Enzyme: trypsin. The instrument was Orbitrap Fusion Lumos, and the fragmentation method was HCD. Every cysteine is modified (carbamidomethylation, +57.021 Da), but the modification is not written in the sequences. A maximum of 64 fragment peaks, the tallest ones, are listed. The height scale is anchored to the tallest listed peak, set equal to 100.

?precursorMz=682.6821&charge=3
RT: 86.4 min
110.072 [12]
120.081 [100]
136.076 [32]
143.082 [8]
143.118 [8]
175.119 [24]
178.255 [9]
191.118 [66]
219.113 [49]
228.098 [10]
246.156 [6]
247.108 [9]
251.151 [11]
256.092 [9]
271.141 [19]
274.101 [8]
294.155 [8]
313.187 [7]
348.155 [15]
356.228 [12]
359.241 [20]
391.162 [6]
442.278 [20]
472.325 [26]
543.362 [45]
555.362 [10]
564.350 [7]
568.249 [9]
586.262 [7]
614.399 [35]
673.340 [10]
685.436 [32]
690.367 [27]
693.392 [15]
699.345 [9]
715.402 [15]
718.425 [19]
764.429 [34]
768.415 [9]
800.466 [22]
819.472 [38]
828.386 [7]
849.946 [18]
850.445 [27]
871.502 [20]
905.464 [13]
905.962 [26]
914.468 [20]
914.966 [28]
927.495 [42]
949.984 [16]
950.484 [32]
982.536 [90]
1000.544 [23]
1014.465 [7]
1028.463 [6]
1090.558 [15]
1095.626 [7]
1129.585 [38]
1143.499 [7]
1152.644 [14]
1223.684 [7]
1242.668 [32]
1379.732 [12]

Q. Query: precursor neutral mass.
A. First m/z − 1.00728, then × 3: 2045.024 Da.

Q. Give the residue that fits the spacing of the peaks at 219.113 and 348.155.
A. Subtraction gives 129.042, which matches the residue mass of glutamate (E) (129.043).

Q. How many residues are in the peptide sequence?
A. Residues: 19.

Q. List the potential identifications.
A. FAEYGVHLEEADAAAILAR
Match probability: 99%

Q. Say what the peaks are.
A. imm H at 110.072, imm F at 120.081, imm Y at 136.076, y1 at 175.119, a2 at 191.118, b2 at 219.113, y2 at 246.156, int. HL at 251.151, int. GVH at 294.155, b3 at 348.155, y3 at 359.241, y4 at 472.325, y5 at 543.362, y6 at 614.399, y7 at 685.436, y13++ at 690.367, y15++ at 768.415, y8 at 800.466, y16++ at 849.946, y16++ isotope at 850.445, y9 at 871.502, y17-H2O++ at 905.464, y17-NH3++ at 905.962, y17++ at 914.468, y17++ isotope at 914.966, y18++ at 949.984, y18++ isotope at 950.484, y10-H2O at 982.536, y10 at 1000.544, y11 at 1129.585, y12 at 1242.668, y13 at 1379.732
Probable second peptide in the scan: AAAGIYTYLPLGR [z=2] - b2 at 143.082, b4 at 271.141, y4 at 442.278, y5 at 555.362, y6 at 718.425, y7 at 819.472, y9 at 1095.626, y10 at 1152.644, y11 at 1223.684